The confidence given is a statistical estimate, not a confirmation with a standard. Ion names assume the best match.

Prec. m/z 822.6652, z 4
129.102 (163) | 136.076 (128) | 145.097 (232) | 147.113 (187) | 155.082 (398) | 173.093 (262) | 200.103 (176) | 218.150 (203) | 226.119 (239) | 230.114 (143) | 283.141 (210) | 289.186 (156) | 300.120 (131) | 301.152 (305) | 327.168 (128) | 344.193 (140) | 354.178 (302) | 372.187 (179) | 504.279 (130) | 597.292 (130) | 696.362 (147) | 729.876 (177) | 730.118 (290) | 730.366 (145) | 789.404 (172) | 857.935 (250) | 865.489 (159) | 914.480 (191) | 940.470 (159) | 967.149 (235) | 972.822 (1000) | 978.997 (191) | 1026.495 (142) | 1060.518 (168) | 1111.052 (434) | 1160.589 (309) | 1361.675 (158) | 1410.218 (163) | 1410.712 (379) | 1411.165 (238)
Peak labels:
y25³⁺	972.822
y18²⁺	1111.052
b2-H2O	155.082
y24²⁺ 13C	1410.712
y19²⁺	1160.589
b4	301.152
b5-H2O	354.178
b2	173.093
y14²⁺	857.935
b3-H2O	226.119
y3²⁺	145.097
b4-H2O	283.141
y2	218.150
y16²⁺	978.997
y15²⁺	914.480
y1	147.113
b5	372.187
int QA	200.103
y13²⁺	789.404
y17²⁺	1060.518
y1-H2O	129.102
y24²⁺	1410.218
y7	865.489
y24³⁺	940.470
y23²⁺	1361.675
y3	289.186
int TAG	230.114
a5	344.193
int PDS	300.120
int PPDSSL	597.292
y5	504.279
imm(Y)	136.076
Top candidate: ATAGAPPDSSLVTYELHSRPEQDK[+86.0368]FSQAAK [high, 85%]
Modifications: hydroxyisobutyrylation on K24
Elemental formula: C143H223N39O50
Source protein: Dynactin subunit 2 (Dctn2, Q99KJ8)
Order not shown by the fragments: A1-T2, A3-G4, D8-L11, S18-D23, K24-F25, S26-Q27

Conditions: Species: Mus musculus. The proteins were cleaved with trypsin. Spectra were recorded on Q Exactive Plus using HCD fragmentation.